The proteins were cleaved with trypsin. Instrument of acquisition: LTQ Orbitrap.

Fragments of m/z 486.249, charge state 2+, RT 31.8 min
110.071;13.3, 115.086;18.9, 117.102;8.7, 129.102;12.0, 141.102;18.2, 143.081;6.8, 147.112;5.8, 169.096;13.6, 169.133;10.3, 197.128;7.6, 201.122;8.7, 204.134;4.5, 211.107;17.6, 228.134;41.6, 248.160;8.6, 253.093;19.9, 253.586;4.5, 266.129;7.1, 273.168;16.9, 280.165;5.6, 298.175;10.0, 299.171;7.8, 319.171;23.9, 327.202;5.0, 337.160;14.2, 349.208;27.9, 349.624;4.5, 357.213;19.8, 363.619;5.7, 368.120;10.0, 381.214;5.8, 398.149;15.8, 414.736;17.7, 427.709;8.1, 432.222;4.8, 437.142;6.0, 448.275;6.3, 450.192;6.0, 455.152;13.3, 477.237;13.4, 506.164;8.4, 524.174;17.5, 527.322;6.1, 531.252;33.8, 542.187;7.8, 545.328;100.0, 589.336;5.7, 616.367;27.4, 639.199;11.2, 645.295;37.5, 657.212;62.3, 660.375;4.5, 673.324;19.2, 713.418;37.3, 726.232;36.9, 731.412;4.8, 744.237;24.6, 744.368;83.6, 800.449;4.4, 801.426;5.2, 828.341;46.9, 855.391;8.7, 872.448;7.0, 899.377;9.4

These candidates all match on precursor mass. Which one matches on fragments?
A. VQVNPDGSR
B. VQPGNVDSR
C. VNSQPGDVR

VQVNPDGSR (A).

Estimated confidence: 0.98
Peaks accounted for:
- 211.107: b2-NH3
- 228.134: b2
- 266.129: y5^2+
- 319.171: y3
- 327.202: b3
- 427.709: y8-H2O^2+
- 477.237: parent-H2O^2+
- 531.252: y5
- 645.295: y6
- 744.368: y7
- 855.391: y8-NH3
Looks chimeric with: HDDSSDSPAPVTTK (3+), giving y1 147.112, y2 248.160, b2 253.093, y3 349.208, b3 368.120, y4 448.275, b4 455.152, b5 542.187, y5 545.328, y6 616.367, b6 657.212, y7 713.418, b7 744.237, y8 800.449